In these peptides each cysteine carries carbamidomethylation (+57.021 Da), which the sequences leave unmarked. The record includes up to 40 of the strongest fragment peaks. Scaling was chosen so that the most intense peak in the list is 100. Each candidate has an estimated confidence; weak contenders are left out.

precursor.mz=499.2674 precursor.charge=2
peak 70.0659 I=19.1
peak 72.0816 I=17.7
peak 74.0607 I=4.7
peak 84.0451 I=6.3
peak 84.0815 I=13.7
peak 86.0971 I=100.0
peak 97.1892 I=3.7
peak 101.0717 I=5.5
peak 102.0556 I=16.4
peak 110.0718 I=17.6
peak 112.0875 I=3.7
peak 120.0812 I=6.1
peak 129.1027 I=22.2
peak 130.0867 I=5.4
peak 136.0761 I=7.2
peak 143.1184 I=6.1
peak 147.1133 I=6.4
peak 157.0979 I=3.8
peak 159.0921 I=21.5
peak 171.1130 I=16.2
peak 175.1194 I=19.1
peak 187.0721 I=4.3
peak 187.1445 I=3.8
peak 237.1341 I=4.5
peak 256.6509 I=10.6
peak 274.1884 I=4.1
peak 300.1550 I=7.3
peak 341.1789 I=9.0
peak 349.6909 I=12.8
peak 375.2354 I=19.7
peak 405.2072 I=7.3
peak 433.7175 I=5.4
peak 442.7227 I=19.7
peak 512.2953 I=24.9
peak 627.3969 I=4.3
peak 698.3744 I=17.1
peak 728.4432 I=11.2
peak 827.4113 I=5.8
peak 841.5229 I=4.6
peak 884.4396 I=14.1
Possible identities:
1. LGEWHTVR, 99%
PTMs: none
Elemental formula: C45H68N14O12
Calculated monoisotopic mass: 996.5141 Da
Mass error: +6.1 ppm
Neutral mass: 996.520 Da
Order not fixed by the main ion series: none
Assigned peaks:
86.10: imm. L/I
512.30: y4
159.09: imm. W
375.24: y3
442.72: y7 2+
175.12: y1
72.08: imm. V
110.07: imm. H
698.37: y5
102.06: imm. E
171.11: b2
884.44: y7
349.69: y5 2+
256.65: y4 2+
341.18: y5-NH3 2+
300.16: b3
405.21: y6-H2O 2+
84.05: imm. E-H2O
143.12: a2
827.41: y6
433.72: y7-H2O 2+
74.06: imm. T
187.07: int. GE
274.19: y2
112.09: imm. R-NH3

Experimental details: The digestion used trypsin. The experiment used Q Exactive HF as its mass spectrometer.